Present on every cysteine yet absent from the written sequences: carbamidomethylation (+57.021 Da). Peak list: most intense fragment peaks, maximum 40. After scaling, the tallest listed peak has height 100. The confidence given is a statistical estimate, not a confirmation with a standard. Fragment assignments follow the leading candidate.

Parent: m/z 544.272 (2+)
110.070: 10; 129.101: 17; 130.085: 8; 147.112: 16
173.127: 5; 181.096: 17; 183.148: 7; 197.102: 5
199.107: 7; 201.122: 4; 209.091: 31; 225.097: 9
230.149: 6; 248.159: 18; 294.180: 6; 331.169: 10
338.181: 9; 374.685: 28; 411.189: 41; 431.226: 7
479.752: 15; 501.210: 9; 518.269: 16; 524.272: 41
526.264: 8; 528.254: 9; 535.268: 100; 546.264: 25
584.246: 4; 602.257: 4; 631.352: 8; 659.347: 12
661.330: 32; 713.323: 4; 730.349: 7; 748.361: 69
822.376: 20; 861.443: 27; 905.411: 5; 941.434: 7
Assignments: 110.070 (immonium H), 129.101 (y1-H2O), 130.085 (y1-NH3), 147.112 (y1), 173.127 (internal IS-CO), 197.102 (internal SH-CO), 199.107 (a2), 201.122 (internal IS), 209.091 (b2-H2O), 225.097 (internal SH), 230.149 (y2-H2O), 248.159 (y2), 331.169 (y5(2+)), 338.181 (internal ISH), 374.685 (y6(2+)), 411.189 (y3), 431.226 (y7(2+)), 479.752 (y8(2+)), 501.210 (internal SHIM(diox)), 524.272 (y4), 535.268 (precursor-H2O(2+)), 546.264 (b5-H2O), 659.347 (b6-H2O), 661.330 (y5), 730.349 (y6-H2O), 748.361 (y6), 822.376 (b7-H2O), 861.443 (y7), 941.434 (b8)
Rank 1: EPISHIM(diox)TK
Certainty: 90%
Monoisotopic mass: 1086.5379 Da
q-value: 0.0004
Protein match: CBS domain containing protein (Fjoh_1068, A5FL09)
Position in protein: 5-13
Measured neutral mass: 1086.529 Da

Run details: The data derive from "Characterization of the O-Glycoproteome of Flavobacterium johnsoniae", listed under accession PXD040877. The sample is from Flavobacterium johnsoniae UW101. Recorded for this sample: strain: UW101; material: soluble fraction; extract: SDS-PAGE gel bands, trypsin digest. The protein sample was treated with trypsin for digestion. Instrument used: Orbitrap Fusion Lumos.